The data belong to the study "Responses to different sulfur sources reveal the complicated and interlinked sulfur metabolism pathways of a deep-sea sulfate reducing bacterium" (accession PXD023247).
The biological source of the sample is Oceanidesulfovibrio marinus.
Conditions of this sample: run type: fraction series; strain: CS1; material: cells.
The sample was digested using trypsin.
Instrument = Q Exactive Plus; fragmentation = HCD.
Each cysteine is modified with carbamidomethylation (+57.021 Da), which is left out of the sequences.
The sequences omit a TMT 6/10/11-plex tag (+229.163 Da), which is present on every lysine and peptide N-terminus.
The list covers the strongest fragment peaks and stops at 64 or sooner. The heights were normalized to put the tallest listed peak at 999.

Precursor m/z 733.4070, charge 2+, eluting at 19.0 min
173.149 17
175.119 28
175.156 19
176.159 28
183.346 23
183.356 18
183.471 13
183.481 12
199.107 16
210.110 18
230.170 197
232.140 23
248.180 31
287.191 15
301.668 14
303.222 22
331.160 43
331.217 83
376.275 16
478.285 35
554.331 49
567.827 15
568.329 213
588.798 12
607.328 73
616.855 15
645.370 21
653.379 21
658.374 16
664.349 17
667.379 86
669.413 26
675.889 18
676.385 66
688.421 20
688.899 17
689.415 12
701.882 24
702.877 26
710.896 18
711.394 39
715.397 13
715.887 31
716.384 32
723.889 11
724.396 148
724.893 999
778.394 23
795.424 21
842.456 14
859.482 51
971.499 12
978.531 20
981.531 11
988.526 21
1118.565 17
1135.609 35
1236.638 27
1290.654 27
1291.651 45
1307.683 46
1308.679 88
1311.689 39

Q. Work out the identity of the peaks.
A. 331.160 = y3 +PTN | 688.421 = y4 +K | 859.482 = y6 +GN | 988.526 = y7 +E | 331.217 = b1 +T | 478.285 = b2 +F | 607.328 = b3 +E | 664.349 = b4 +G | 778.394 = b5 +N | 568.329 = b6++ +K | 616.855 = b7++ +P | 667.379 = b8++ +T | 842.456 = y6-NH3 | 971.499 = y7-NH3 | 1118.565 = y8-NH3 | 658.374 = b8-H2O++ | 303.222 = a1 | 724.396 = parent-H2O++ | 724.893 = parent-NH3++ | 199.107 = internal PT | 230.170 = intact tag

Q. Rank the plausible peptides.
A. TFEGNKPTN
Conf.: 0.99
Runners-up: none

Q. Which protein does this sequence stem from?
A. Glucose-6-phosphate isomerase (pgi, A0ABX6NKC6), residues 463 to 471.

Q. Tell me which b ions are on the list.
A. b1, b2, b3, b4, b5, b6, b7 and b8.

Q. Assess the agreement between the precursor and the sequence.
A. Calculated m/z 733.4062 implies an error of +1.1 ppm.

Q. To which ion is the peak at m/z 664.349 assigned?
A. The signal at m/z 664.349 corresponds to b4, namely the first 4 residues (TFEG), charge 1+.